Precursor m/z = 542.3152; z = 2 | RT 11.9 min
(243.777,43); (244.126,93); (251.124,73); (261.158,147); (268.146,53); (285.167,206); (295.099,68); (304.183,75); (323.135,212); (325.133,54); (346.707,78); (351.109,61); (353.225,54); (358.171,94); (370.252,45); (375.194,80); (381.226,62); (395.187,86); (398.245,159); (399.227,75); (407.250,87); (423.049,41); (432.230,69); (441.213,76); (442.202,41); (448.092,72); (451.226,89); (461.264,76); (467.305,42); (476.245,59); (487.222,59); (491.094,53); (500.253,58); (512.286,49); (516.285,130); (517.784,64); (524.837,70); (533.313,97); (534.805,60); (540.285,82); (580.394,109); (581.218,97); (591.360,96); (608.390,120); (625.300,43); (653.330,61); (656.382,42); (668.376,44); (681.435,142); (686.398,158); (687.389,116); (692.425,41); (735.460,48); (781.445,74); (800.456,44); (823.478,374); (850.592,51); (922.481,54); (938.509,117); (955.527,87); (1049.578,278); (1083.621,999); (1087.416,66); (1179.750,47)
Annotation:
261.158	y2 +NK
375.194	y3 +N
476.245	y4 +T
285.167	b2 +QR
398.245	b3 +I
608.390	b5 +PL
823.478	b7 +TN
244.126	y2-17
358.171	y3-17
668.376	y6-18
781.445	y7-18
381.226	b3-17
591.360	b5-17
346.707	b6-17^2
370.252	a3
580.394	a5
533.313	parent-18^2
1083.621	parent
Best candidate: QRIPLTNNK, 99%
Mods: none | Calculated mass: 1082.6196 Da | Precursor mass error: -3.5 ppm | Bond coverage: 5 of 8 | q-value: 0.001 | Residues whose order the peaks leave open: Q1-R2, P4-L5, N8-K9

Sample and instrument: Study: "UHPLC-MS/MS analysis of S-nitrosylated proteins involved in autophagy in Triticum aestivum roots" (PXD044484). Taxon: Triticum aestivum. Proteolytic enzyme: trypsin. The peptides were measured on timsTOF Pro 2.